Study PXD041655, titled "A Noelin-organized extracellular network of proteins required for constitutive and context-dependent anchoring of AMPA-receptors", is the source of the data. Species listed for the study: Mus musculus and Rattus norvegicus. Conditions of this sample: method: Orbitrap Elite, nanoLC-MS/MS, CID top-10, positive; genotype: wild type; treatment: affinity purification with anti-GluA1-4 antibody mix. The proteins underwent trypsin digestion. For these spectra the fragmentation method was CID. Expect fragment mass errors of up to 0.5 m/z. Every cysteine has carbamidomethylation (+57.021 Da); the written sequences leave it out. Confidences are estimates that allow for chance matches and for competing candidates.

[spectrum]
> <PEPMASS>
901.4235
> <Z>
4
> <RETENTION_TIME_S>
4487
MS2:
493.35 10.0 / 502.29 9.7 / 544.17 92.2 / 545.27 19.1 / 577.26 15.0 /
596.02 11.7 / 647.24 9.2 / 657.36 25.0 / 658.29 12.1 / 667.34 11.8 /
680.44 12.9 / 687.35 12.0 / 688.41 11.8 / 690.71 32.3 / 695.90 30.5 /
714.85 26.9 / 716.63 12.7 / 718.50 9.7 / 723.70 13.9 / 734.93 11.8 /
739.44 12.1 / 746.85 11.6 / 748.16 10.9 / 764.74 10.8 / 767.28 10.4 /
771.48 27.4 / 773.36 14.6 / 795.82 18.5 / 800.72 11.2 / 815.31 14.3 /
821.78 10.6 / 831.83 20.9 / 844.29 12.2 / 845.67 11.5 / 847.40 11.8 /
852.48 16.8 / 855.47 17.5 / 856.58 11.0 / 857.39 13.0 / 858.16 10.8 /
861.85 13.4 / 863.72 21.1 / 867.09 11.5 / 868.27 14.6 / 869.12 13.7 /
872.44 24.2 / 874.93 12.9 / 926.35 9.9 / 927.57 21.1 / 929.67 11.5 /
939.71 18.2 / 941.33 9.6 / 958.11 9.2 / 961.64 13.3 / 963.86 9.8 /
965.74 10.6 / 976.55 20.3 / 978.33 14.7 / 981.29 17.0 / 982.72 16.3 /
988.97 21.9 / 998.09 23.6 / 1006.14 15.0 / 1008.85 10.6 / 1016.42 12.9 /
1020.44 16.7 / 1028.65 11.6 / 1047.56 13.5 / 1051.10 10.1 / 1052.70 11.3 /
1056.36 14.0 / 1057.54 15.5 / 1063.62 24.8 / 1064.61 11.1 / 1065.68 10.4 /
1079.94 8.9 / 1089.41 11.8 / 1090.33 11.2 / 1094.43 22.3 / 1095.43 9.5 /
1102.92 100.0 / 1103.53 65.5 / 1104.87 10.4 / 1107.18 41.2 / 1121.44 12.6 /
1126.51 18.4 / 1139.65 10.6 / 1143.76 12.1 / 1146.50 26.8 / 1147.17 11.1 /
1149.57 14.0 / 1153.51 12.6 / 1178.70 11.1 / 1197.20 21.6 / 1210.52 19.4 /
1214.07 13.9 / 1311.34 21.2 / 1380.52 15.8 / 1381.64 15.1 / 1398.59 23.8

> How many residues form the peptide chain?
Peptide length = 33 residues.

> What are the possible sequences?
NMALFEEEMDTSPMVSSLLSGLANYTNLPQGSR (confidence 99%)

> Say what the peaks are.
544.17 y(5), 545.27 y(5)+i, 577.26 b(5), 657.36 y(6), 658.29 y(6)+i, 695.90 y(13)^2, 771.48 y(7), 852.48 y(16)^2, 855.47 y(8)-NH3, 856.58 y(8)-NH3+i, 872.44 y(8), 939.71 y(18)^2, 988.97 y(19)^2, 1063.62 b(19)^2, 1102.92 y(21)^2, 1107.18 b(20)^2, 1149.57 y(10), 1197.20 y(23)^2, 1210.52 b(10), 1380.52 b(12)-H2O, 1381.64 b(12)-H2O+i, 1398.59 b(12)